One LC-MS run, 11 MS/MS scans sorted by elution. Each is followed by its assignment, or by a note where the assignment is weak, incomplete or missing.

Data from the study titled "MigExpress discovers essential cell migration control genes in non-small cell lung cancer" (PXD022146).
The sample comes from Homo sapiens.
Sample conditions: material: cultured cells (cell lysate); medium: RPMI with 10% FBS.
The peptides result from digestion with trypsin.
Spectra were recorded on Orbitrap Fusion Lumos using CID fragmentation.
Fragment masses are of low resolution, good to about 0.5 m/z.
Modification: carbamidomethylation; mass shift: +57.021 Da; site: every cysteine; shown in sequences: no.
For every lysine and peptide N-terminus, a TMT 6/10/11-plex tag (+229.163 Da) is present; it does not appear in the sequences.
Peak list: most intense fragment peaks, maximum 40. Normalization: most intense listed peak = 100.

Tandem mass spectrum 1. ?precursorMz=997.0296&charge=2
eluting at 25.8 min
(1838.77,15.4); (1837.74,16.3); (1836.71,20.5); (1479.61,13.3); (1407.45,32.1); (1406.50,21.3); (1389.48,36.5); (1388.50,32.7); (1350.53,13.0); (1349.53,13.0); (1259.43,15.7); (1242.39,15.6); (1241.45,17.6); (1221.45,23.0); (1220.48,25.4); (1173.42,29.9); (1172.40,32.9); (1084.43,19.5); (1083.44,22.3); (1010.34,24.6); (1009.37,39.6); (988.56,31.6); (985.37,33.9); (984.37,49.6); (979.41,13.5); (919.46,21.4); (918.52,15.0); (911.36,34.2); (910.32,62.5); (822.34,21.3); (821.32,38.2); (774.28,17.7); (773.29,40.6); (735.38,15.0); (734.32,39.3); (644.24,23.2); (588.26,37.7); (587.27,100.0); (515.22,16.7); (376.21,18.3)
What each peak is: y1 376.21; y3 587.27; y4 734.32; y5 821.32; y6 984.37; y7 1083.44; y8 1220.48; y9 1349.53; b3 515.22; b4 644.24; b5 773.29; b6 910.32; b7 1009.37; b8 1172.40; b9 1259.43; b10 1406.50; b9-H2O 1241.45; b10-H2O 1388.50; y3 isotope 588.26; y4 isotope 735.38; b5 isotope 774.28; y5 isotope 822.34; b6 isotope 911.36; y6 isotope 985.37; b7 isotope 1010.34; y7 isotope 1084.43; b8 isotope 1173.42; y8 isotope 1221.45; b9-H2O isotope 1242.39; y9 isotope 1350.53
Interpretation: VGEEEHVYSFPNK
Reliability: firm
Modified residues: only the fixed ones
Mass error: +4.4 ppm
Explained intensity: 81%
Source protein: Paxillin (PXN, P49023)

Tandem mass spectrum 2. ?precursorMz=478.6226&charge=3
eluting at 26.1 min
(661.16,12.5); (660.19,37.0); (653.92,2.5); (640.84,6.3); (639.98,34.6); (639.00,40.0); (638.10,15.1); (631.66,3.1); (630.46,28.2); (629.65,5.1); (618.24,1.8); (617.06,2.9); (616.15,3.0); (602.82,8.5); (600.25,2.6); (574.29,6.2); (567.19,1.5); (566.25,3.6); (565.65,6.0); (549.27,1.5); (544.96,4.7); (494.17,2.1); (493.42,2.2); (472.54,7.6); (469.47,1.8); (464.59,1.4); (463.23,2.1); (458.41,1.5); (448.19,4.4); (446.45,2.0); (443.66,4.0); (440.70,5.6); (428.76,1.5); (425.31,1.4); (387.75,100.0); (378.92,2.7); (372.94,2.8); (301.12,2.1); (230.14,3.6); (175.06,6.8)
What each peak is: y1 175.06; y4 2+ 387.75; b1 301.12; b2 448.19; b4 660.19; b7 2+ 630.46
Interpretation: AFPDLKER
Reliability: firm
Modified residues: only the fixed ones
Mass error: +1.1 ppm
Explained intensity: 47%
Source protein: AFG2-interacting ribosome maturation factor (AIRIM, Q9NX04)

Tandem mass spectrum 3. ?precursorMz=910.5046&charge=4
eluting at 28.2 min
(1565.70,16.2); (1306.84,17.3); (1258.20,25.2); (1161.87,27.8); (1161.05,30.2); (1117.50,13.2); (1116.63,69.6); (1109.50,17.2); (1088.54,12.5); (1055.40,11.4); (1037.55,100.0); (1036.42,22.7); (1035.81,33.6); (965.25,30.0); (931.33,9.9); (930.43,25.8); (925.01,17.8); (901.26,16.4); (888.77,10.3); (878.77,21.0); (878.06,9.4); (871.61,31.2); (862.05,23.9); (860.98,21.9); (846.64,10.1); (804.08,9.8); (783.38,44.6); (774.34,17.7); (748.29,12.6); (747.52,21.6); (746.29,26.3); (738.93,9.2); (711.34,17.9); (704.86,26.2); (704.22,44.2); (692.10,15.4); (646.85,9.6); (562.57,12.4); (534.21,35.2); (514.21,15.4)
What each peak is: y3 534.21; y5 746.29; y8 1055.40; y11 2+ 711.34; y13 2+ 804.08; y14 2+ 860.98; y15 2+ 925.01; y17 2+ 1037.55; y17 3+ 692.10; y19 2+ 1116.63; y22 2+ 1258.20; y23 2+ 1306.84; y23 3+ 871.61; b7 930.43; b8 2+ 514.21; b9 2+ 562.57; b11 2+ 646.85; b12 2+ 704.22; b14 1565.70; b20 2+ 1109.50; b23 3+ 862.05; b26 3+ 965.25; b28 3+ 1035.81; b30 3+ 1088.54; a5 or b14-H2O 2+ 774.34; b14 2+ or y20 3+ 783.38; b7 isotope 931.33
Interpretation: TARPFGAPPPADSAPQQNGQPLRPLVPDASK
Reliability: firm
Modified residues: only the fixed ones
Mass error: +4.3 ppm
Explained intensity: 76%
Source protein: PDZ and LIM domain protein 7 (PDLIM7, Q9NR12)

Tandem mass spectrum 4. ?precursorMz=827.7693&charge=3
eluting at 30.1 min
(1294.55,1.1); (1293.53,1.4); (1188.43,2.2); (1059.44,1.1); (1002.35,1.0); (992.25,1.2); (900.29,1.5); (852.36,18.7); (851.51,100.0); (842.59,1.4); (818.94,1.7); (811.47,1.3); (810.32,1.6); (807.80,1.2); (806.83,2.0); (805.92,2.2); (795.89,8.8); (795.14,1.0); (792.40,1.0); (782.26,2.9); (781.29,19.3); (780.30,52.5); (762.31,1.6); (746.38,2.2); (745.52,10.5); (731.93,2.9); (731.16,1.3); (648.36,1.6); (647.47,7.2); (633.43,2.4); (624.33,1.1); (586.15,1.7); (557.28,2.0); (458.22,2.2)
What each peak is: y8 780.30; y12 1188.43; b6 2+ 458.22; b10 2+ 647.47; b12 2+ 745.52; b14 2+ 851.51; y8 isotope 781.29
Interpretation: AELVCLSGPHPVPDPPGPEGAR
Reliability: good
Modified residues: only the fixed ones
Mass error: +7.1 ppm
Explained intensity: 74%
Source protein: Esterase OVCA2 (OVCA2, Q8WZ82)

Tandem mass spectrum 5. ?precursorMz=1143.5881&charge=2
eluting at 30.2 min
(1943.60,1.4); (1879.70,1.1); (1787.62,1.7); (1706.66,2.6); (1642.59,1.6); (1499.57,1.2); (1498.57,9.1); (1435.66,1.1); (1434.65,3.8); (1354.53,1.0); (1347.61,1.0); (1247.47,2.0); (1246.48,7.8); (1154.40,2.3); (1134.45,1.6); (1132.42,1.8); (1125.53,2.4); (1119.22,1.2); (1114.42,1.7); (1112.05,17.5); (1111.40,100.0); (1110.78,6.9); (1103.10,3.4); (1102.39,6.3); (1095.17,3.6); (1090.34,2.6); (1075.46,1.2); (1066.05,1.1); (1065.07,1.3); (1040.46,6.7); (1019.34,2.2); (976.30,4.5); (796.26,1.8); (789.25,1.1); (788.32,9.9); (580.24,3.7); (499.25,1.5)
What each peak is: y3 580.24; y5 796.26; y7 1040.46; y8 1154.40; y12 1498.57; b6 788.32; b9 1019.34; b10 1132.42; b11 1246.48; b15 1706.66; b10-H2O 1114.42; b6 isotope 789.25; b11 isotope 1247.47; y12 isotope 1499.57
Interpretation: IGVSSDSGSINPM[+15.9949]SEGFK
Reliability: firm
Modified residues: oxidation on M13
Mass error: +0.1 ppm
Explained intensity: 24%
Source protein: Nuclear pore complex protein Nup153 (NUP153, P49790)

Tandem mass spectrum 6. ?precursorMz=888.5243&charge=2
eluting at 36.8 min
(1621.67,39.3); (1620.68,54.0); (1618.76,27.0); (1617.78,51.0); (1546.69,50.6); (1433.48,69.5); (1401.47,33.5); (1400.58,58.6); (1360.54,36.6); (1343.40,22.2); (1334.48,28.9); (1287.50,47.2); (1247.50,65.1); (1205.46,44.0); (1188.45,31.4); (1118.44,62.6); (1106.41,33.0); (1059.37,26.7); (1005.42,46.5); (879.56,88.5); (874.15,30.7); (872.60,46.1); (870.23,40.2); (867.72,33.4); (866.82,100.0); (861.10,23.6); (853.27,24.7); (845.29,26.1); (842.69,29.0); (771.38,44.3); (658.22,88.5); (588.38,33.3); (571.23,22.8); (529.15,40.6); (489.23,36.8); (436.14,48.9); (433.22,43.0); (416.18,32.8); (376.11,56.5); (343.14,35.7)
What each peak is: y1 376.11; y2 489.23; y3 588.38; y5 845.29; y6 1005.42; y7 1118.44; y8 1247.50; y9 1360.54; b2 416.18; b3 529.15; b4 658.22; b5 771.38; b7 1059.37; b8 1188.45; b9 1287.50; b10 1400.58; y3-NH3 571.23; precursor-H2O 2+ 879.56; b10 isotope 1401.47
Interpretation: SVIEICQEVIK
Reliability: firm
Modified residues: only the fixed ones
Mass error: +4.0 ppm
Explained intensity: 50%
Source protein: POZ-, AT hook-, and zinc finger-containing protein 1 (PATZ1, Q9HBE1)

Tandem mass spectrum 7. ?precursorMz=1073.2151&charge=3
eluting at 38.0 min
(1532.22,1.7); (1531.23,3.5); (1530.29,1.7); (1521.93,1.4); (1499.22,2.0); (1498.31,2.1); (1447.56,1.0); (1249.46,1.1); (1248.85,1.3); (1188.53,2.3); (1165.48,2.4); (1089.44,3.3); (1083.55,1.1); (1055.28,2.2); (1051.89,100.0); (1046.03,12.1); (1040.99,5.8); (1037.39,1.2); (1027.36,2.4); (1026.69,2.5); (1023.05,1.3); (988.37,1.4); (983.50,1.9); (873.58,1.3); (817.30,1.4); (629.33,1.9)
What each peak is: y3 629.33; y8 1089.44; y9 1188.53; y17 2+ 1027.36; b8 1165.48
Interpretation: SQM[+15.9949]ESMLISGYALNCVVGSQGMPKR
Reliability: tentative
Could also be: SQMESM[+15.9949]LISGYALNCVVGSQGMPKR (speculative)
Positional isomers that this scan does not fully resolve.
Source protein: T-complex protein 1 subunit alpha (TCP1, P17987)

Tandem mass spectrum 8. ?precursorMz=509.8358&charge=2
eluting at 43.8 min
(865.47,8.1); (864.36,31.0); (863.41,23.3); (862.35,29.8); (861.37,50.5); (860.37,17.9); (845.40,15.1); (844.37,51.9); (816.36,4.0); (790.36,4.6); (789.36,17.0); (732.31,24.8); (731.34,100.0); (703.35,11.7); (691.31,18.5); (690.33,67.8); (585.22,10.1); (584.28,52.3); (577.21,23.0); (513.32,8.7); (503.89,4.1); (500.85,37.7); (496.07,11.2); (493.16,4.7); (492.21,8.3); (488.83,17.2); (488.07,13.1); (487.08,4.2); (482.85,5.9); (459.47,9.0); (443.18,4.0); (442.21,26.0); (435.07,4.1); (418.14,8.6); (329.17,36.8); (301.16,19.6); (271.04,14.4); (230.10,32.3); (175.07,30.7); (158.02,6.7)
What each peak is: y1 175.07; y3 435.07; y5 577.21; y6 690.33; b1 329.17; b2 442.21; b3 513.32; b4 584.28; b5 731.34; b6 844.37; y1-NH3 158.02; y2-NH3 271.04; y3-NH3 418.14; a1 301.16; a5 703.35; a6 816.36; precursor-H2O 2+ 500.85; b2 isotope 443.18; b4 isotope 585.22; y6 isotope 691.31; b5 isotope 732.31; b6 isotope 845.40
Interpretation: VLAAFLR
Reliability: tentative
Could also be: VIAAFIR (tentative)
These differ only by I and L, which have the same mass.

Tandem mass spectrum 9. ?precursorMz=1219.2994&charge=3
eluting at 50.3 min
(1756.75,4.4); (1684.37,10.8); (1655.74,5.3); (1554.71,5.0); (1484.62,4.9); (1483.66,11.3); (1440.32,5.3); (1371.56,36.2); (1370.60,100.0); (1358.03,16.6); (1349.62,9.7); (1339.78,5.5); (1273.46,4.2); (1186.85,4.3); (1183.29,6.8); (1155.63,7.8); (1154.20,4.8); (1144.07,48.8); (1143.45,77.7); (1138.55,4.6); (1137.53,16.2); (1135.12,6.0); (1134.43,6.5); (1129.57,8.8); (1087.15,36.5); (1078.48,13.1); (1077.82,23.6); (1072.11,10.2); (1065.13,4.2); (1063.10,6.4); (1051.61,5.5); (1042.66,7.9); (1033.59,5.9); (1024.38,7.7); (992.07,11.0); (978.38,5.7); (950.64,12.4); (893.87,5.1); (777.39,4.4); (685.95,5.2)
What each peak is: y6 777.39; y8 978.38; y11 1273.46; y12 1370.60; y12 2+ 685.95; y13 1483.66; y14 1554.71; y16 1756.75; y21 2+ 1154.20; b6 1024.38; b7 1137.53; b9 1349.62; b13 2+ 893.87; b14 2+ 950.64; b16 2+ 1051.61; b17 2+ 1087.15; b18 2+ 1143.45; b22 2+ 1339.78; b24 2+ 1440.32; b28 2+ 1684.37; b15-H2O 2+ 992.07; b16-H2O 2+ 1042.66; b17-H2O 2+ 1077.82; b18-H2O 2+ 1134.43; b7 isotope 1138.55; y12 isotope 1371.56; y13 isotope 1484.62
Interpretation: LCFQVFLPDEHGNLTTALPPVVSNPIYDNR
Reliability: firm
Modified residues: only the fixed ones
Mass error: +1.5 ppm
Explained intensity: 75%
Source protein: Proto-oncogene c-Rel (REL, Q04864)

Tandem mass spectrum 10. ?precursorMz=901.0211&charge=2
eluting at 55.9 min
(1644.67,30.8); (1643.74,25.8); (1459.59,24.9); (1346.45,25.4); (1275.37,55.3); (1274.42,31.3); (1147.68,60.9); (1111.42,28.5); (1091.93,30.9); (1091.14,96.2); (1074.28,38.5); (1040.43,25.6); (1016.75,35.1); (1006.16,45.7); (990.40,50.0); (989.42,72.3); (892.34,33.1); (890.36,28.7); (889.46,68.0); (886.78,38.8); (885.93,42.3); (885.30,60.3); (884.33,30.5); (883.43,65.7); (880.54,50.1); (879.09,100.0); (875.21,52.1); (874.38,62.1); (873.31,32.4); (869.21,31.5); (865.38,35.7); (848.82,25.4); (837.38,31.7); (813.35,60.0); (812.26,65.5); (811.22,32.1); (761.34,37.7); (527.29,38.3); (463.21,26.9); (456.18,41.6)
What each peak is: y2 463.21; y4 812.26; y6 1040.43; y7 1111.42; y8 1274.42; b2 456.18; b3 527.29; b5 761.34; b6 874.38; b7 989.42; b7 isotope 990.40
Interpretation: LLAYALDYWSK
Reliability: firm
Modified residues: only the fixed ones
Mass error: +2.7 ppm
Explained intensity: 27%

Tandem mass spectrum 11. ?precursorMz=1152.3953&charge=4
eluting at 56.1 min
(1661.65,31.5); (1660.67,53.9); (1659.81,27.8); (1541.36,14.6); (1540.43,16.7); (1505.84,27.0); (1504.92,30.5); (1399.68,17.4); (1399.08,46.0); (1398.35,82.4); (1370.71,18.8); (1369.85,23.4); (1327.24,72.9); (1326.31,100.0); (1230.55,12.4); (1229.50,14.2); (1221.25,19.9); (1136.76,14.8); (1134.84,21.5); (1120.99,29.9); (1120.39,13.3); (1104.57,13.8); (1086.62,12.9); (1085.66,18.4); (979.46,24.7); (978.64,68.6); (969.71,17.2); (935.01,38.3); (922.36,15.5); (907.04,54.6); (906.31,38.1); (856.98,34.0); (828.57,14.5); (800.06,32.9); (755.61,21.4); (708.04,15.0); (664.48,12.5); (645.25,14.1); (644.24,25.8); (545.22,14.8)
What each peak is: y10 1229.50; y18 2+ 1085.66; y21 2+ 1221.25; y23 2+ 1326.31; y24 2+ 1369.85; y25 2+ 1398.35; y28 2+ 1504.92; y29 2+ 1540.43; b2 644.24; b9 2+ 664.48; b10 2+ 708.04; b12 2+ 800.06; b13 2+ 828.57; b14 2+ 856.98; b16 2+ 935.01; b17 2+ 978.64; b2 isotope 645.25; y10 isotope 1230.55
Interpretation: KGPTDSLGISIAGGVGSPLGDVPIFIAMMHPTGVAAQTQK
Reliability: good
Modified residues: only the fixed ones
Mass error: +5.4 ppm
Explained intensity: 49%
Source protein: Multiple PDZ domain protein (MPDZ, O75970)